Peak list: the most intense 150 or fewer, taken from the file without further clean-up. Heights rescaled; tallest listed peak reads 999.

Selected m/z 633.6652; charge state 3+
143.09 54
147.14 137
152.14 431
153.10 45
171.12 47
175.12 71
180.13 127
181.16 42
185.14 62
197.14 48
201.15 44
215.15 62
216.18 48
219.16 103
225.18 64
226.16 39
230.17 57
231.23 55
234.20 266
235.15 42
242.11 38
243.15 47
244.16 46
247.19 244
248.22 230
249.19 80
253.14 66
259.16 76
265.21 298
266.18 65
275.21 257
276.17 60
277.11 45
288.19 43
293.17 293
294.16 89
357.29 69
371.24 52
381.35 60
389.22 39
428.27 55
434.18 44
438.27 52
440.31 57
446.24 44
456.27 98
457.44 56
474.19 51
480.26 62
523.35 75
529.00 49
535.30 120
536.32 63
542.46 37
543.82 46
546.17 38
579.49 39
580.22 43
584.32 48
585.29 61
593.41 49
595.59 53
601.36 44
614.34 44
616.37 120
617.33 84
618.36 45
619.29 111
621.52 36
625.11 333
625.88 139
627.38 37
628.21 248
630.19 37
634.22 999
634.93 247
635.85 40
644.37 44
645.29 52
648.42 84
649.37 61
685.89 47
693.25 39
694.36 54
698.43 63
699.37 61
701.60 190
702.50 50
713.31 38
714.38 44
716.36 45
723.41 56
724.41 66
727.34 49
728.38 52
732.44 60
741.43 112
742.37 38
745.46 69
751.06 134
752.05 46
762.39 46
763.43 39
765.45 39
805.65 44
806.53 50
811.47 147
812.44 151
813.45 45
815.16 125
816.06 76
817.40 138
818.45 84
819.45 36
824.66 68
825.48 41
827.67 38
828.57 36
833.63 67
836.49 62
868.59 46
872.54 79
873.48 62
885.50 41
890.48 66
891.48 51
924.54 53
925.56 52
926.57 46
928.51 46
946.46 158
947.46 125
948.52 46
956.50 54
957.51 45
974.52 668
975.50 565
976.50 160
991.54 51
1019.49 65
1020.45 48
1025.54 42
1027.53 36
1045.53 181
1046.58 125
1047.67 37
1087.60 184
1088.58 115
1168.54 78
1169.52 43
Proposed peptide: [Acetyl]-IDKVNEIVETNRPDSK [0.75]
Observed mass: 1897.974 Da
Identified fragments:
234.20: y2
701.60: y12 2+
1045.53: y9
946.46: y8
817.40: y7
147.14: y1
751.06: y13 2+
815.16: y14 2+
1046.58: y9 M+1
741.43: b6
818.45: y7 M+1
872.54: y15 2+
523.35: y9 2+
175.12: y3 2+
833.63: b14 2+
253.14: b2-H2O
836.49: b7-H2O
480.26: b4-H2O
723.41: b6-H2O
243.15: a2
716.36: y6
644.37: y11 2+
446.24: y4
742.37: b6 M+1

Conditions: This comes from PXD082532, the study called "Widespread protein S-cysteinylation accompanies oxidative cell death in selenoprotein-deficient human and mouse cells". The study covers Homo sapiens and Mus musculus. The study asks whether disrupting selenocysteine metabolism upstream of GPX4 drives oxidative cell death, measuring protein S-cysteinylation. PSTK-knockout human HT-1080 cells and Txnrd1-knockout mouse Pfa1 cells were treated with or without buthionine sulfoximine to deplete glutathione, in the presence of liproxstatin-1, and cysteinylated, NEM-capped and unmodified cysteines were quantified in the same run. Sample details: extract: in-gel tryptic digest. The protease used was trypsin. Tandem mass spectra were obtained on Orbitrap Fusion Lumos by means of HCD fragmentation. Low-resolution MS/MS; allow 0.5 m/z on fragment masses.